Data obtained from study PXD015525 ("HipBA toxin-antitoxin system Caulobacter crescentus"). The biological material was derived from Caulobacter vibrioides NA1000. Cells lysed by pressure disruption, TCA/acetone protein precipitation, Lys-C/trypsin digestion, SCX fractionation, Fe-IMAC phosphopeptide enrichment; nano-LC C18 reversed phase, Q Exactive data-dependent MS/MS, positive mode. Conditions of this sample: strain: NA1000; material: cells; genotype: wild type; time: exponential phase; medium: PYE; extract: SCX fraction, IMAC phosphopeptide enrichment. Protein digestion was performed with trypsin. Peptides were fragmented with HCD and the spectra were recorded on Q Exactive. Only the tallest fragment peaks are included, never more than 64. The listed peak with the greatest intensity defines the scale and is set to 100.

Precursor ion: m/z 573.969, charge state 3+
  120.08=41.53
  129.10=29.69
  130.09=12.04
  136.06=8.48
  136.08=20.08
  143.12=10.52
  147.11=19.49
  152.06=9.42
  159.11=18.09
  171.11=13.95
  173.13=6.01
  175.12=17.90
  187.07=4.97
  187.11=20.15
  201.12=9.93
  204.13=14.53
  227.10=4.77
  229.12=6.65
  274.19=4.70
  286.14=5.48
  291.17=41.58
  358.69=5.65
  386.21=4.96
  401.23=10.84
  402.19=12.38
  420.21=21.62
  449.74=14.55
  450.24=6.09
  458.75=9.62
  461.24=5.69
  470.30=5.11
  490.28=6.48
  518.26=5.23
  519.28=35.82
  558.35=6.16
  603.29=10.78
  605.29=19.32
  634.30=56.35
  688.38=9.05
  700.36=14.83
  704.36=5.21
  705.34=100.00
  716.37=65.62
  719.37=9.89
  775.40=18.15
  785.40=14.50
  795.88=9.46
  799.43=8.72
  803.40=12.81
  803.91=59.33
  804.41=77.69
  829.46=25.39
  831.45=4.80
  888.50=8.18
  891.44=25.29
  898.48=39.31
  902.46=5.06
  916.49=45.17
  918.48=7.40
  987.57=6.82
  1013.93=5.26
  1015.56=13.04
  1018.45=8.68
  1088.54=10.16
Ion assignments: y1 at 147.11 | y2 at 204.13 | y3 at 291.17 | y4 at 420.21 | y5 at 519.28 | y6 at 634.30 | y7 at 705.34 | y8 at 804.41 | y9 at 891.44 | y14^2 at 775.40 | y15^2 at 803.91 | b2 at 171.11 | b4 at 490.28 | b6 at 716.37 | b6^2 at 358.69 | b7 at 829.46 | b8 at 916.49 | b8^2 at 458.75 | b9 at 1015.56 | y1-H2O at 129.10 | y1-NH3 at 130.09 | y2-NH3 at 187.11 | y4-H2O at 402.19 | b8-H2O at 898.48 | b8-H2O^2 at 449.74 | b8-NH3^2 at 450.24 | a2 at 143.12 | a8 at 888.50 | a9 at 987.57 | internal-IS-CO at 173.13 | internal-AD at 187.07 | internal-IS at 201.12 | internal-PE at 227.10 | internal-VE at 229.12 | internal-VAD at 286.14 | imm. Y at 136.08
Sequence: IGYRPEISVADVESGK
Confidence: 0.99
Calculated mass: 1718.8839 Da
Bond coverage: 13 of 15
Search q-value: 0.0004
Protein: Zinc dependent phospholipase C/S1-P1 nuclease-family protein (CCNA_01183, A0A0H3C6P5)
Position in protein: 316-331
Species: Caulobacter vibrioides
Observed mass: 1718.885 Da
Order not fixed by the main ion series: Y3-R4, P5-E6
Probably mixed in: MNMRLEQDVSDEVR, 3+, precursor 574.60. Ions: y1 at 175.12 | y2 at 274.19 | y4 at 518.26 | y5 at 605.29 | y6 at 704.36 | b8 at 1018.45